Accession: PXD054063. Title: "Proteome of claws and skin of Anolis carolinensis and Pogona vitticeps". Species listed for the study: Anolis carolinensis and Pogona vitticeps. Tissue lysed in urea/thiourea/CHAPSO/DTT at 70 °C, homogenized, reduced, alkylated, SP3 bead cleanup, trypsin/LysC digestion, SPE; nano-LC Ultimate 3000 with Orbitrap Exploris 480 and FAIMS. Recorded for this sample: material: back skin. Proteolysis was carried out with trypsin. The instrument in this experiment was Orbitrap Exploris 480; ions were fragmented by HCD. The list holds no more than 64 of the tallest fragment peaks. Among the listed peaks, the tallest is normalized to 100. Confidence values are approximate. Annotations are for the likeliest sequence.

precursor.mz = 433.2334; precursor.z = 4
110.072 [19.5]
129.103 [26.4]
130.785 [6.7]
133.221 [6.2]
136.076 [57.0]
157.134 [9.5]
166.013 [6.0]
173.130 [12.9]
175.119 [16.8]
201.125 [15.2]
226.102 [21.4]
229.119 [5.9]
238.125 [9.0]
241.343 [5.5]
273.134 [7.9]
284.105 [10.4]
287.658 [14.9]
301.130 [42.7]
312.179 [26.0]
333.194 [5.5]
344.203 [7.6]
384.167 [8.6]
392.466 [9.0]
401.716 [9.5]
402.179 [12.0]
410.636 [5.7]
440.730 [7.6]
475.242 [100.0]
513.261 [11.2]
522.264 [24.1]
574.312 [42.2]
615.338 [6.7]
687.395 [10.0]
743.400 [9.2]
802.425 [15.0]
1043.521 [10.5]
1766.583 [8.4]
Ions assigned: 175.12 = y(1) +R, 312.18 = y(2) +H, 475.24 = y(3) +Y, 238.13 = y(3)++, 574.31 = y(4) +V, 287.66 = y(4)++, 687.40 = y(5) +I, 344.20 = y(5)++, 802.43 = y(6) +D, 401.72 = y(6)++, 615.34 = y(10)++, 392.47 = y(13)++++ +HTV, 301.13 = b(2) +YH, 402.18 = b(3) +T, 1043.52 = b(9), 522.26 = b(9)++, 384.17 = b(3)-H2O, 513.26 = b(9)-H2O++, 273.13 = a(2), 173.13 = int TV-CO, 201.13 = int TV, 229.12 = int LD, 110.07 = imm. H, 136.08 = imm. Y
Top hit: YHTVKDALDIVYHR
Probability: 0.99
Modifications: none; Elemental formula: C79H120N22O22; Error: +5.6 ppm; Intensity explained: 79%; Cleavages seen: 10 of 13; Observed mass: 1728.904 Da; Order not shown by the fragments: K5-L8